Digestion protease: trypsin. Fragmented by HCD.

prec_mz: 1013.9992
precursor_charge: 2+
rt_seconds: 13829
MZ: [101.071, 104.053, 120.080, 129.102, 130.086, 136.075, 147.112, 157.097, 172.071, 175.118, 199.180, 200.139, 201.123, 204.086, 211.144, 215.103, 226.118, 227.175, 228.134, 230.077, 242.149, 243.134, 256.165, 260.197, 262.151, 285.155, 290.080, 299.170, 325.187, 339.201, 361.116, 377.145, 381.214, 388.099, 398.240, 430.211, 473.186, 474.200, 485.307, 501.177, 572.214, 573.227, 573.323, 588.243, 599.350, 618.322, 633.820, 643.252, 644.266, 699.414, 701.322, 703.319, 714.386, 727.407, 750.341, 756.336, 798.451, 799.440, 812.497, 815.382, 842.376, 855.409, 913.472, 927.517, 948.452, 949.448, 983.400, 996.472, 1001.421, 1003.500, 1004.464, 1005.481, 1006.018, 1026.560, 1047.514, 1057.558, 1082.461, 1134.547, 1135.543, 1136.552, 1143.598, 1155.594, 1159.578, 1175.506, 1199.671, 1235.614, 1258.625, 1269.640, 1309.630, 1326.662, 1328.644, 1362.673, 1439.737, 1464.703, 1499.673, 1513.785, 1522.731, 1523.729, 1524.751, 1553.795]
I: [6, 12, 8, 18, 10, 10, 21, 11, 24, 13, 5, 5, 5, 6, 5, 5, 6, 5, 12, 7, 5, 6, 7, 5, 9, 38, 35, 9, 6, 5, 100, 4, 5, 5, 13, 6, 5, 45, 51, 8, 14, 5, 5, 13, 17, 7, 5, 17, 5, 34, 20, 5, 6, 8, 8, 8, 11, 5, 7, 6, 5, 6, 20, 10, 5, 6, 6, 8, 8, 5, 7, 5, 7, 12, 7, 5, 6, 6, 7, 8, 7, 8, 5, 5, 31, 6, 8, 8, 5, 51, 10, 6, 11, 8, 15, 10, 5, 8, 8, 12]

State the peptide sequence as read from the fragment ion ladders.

Precursor m/z 1013.9992, charge 2+, neutral mass 2025.984 Da.

y ions, from the C-terminus, starting at water plus a proton (19.018):
y1 147.112: +128.094 = K
y2 260.197: +113.085 = L/I
y4 485.307: +225.110 = a gap that fits P + Q (order open)
y5 599.350: +114.043 = N
y6 727.407: +128.057 = Q
y7 798.451: +71.044 = A
y8 913.472: +115.021 = D
y9 1026.560: +113.088 = L/I
y10 1155.594: +129.034 = E
y11 1269.640: +114.046 = N
y12 1326.662: +57.022 = G
y13 1439.737: +113.075 = L/I
y14 1553.795: +114.058 = N
From the final y ion to the full peptide (MH+): 473.20 = an unassigned stretch

From the N-terminus, the b series, with one proton (1.007) as its origin:
b2 290.080: +289.073 = a gap that fits C(+57.02) + E (order open)
b3 361.116: +71.036 = A
b4 474.200: +113.084 = L/I
b5 588.243: +114.043 = N
b6 701.322: +113.079 = L/I

That gives (289.073 Da)ALNLGNELDAQN(225.110 Da)LK; these steps do not settle the rest. L = Leu or Ile.

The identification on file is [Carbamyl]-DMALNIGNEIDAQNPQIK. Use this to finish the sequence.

- [Carbamyl]-DM: calculated 289.073, observed 289.073
- PQ: calculated 225.111, observed 225.110
Whole peptide: calculated 2025.979 Da, measured 2025.984.

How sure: 0.99
Peaks accounted for:
101.071,Imm-Q
104.053,Imm-M
129.102,y(1)-H2O
130.086,y(1)-NH3
147.112,y(1)
172.071,internal-GN
200.139,internal-LN-CO
226.118,internal-PQ
228.134,internal-LN
242.149,internal-QI
243.134,internal-EI
260.197,y(2)
285.155,internal-NIG
290.080,b(2)
299.170,internal-ALN
339.201,internal-PQI
361.116,b(3)
398.240,internal-LNIG
430.211,internal-MALN
474.200,b(4)
485.307,y(4)
588.243,b(5)
599.350,y(5)
701.322,b(6)
727.407,y(6)
798.451,y(7)
913.472,y(8)
1005.481,precursor-NH3²⁺
1026.560,y(9)
1155.594,y(10)
1269.640,y(11)
1309.630,y(12)-NH3
1326.662,y(12)
1439.737,y(13)
1553.795,y(14)